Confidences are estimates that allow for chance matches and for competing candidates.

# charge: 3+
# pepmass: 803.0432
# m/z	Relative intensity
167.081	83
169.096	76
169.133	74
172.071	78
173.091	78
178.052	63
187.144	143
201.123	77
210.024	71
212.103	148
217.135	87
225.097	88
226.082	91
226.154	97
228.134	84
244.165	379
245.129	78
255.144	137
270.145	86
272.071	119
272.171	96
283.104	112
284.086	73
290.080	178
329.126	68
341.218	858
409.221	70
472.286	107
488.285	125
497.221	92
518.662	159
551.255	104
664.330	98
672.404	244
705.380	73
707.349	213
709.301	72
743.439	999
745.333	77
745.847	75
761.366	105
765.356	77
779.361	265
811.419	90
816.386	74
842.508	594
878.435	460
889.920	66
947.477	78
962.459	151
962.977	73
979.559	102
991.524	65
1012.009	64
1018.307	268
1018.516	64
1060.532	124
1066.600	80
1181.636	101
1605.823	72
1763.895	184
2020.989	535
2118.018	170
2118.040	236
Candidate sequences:
  EC[+57.0215]PPC[+57.0215]AAPDLLGGPSVFIFPPK plus a calcium ion in place of two protons (+37.947 Da), site not determined - 40%
Explained peaks: y2 at 244.165 | y3 at 341.218 | y4 at 488.285 | y15²⁺ at 811.419 | y17 at 1763.895 | y18²⁺ at 962.459 | y19 at 2020.989 | y20 at 2118.040 | b2 at 290.080 | y2-H2O at 226.154 | b2-H2O at 272.071 | b9-H2O at 1018.307 | int. GGP at 212.103 | int. LGG at 228.134 | int. PC[+57.0215]A at 329.126 | int. PPC[+57.0215]AA at 497.221

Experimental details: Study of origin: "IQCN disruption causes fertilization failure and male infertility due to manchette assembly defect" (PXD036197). Source organism: Mus musculus. The sample: strain: C57BL/6J; material: testis; time: 8 weeks of age; extract: calmodulin immunoprecipitation eluate. The proteins were cleaved with trypsin. The instrument in this experiment was Q Exactive HF. Processing: isotope clusters collapsed and converted to charge 1; other peaks left as measured.